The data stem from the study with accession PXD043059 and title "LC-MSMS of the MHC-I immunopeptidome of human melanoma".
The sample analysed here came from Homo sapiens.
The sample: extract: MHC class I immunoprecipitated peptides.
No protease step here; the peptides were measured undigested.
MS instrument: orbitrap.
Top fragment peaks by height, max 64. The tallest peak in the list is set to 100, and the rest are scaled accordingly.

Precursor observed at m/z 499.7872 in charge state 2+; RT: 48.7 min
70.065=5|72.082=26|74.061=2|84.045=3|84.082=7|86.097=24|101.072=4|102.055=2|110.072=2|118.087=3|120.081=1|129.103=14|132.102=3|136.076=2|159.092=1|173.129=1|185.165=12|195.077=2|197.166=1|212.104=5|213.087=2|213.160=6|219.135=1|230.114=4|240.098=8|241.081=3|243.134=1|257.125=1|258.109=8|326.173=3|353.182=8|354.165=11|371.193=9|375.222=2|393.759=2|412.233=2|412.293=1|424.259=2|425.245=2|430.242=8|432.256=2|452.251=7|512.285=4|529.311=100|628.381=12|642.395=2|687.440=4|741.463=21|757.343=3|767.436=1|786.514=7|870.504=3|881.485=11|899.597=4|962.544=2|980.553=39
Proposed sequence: QELVPASRV
ID confidence: 99%
Other possibilities: none
Modifications: none | Molecular formula: C43H75N13O14 | Mass error: +4.2 ppm | Intensity explained: 70% | Cleavages seen: 6 of 8 | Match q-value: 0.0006 | Protein: Serine/threonine-protein kinase PINK1, mitochondrial (PINK1, Q9BXM7) | Location: 239-247 | Observed mass: 997.560 Da
Assignments:
ion	m/z
imm(P)	70.07
imm(V)	72.08
imm(E-H2O)	84.05
imm(L/I)	86.10
a1	101.07
imm(E)	102.06
y1	118.09
LV-CO internal	185.17
LV internal	213.16
a2	230.11
b2-H2O	240.10
b2-NH3	241.08
EL internal	243.13
b2	258.11
b3-H2O	353.18
b3-NH3	354.17
b3	371.19
PASR internal	412.23
y4	432.26
b4-H2O	452.25
y5-NH3	512.29
y5	529.31
y6	628.38
y7	741.46
y8	870.50
b8	881.49